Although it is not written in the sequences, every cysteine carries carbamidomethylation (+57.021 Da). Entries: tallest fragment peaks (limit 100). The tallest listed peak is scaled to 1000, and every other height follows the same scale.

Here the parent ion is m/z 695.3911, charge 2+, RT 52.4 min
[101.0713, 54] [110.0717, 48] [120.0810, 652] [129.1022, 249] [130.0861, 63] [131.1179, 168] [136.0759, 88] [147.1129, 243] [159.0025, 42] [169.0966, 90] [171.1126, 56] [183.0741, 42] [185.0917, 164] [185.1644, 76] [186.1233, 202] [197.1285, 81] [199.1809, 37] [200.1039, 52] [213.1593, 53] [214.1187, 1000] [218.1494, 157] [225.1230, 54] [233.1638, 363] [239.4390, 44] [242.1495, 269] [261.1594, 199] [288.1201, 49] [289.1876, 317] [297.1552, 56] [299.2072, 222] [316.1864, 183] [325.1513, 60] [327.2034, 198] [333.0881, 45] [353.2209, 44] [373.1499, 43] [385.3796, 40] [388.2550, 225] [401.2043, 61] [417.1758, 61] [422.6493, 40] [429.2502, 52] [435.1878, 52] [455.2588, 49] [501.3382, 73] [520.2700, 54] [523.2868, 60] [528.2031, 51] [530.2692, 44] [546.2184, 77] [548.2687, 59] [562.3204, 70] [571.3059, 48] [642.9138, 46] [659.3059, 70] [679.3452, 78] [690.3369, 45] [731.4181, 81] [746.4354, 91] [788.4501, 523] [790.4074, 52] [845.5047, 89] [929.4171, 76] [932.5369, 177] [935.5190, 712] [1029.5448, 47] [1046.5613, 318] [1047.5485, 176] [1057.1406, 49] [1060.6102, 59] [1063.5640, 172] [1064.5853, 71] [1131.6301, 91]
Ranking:
  GGVLQFGTELVAAK, 99%
Chemical formula: C63H104N16O19
Calculated monoisotopic mass: 1388.7664 Da
Error: +0.9 ppm
Intensity explained: 60%
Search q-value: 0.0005
Precursor neutral mass: 1388.768 Da
Residues the ladder does not order: G1-V3, G7-E9
Labelled peaks: 101.0713 = imm(Q), 120.0810 = imm(F), 129.1022 = y1-H2O+, 130.0861 = y1-NH3+, 147.1129 = y1+, 171.1126 = VA internal, 185.1644 = VL-CO internal, 186.1233 = a3+, 213.1593 = VL internal, 214.1187 = b3+, 218.1494 = y2+, 242.1495 = LQ internal, 288.1201 = GTE internal, 289.1876 = y3+, 299.2072 = a4+, 327.2034 = b4+, 388.2550 = y4+, 401.2043 = GTEL internal, 435.1878 = FGTE internal, 455.2588 = b5+, 501.3382 = y5+, 523.2868 = y10-H2O++, 788.4501 = y8+, 935.5190 = y9+, 1046.5613 = y10-NH3+

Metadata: Cleavage enzyme: trypsin. Acquisition was done on Q Exactive.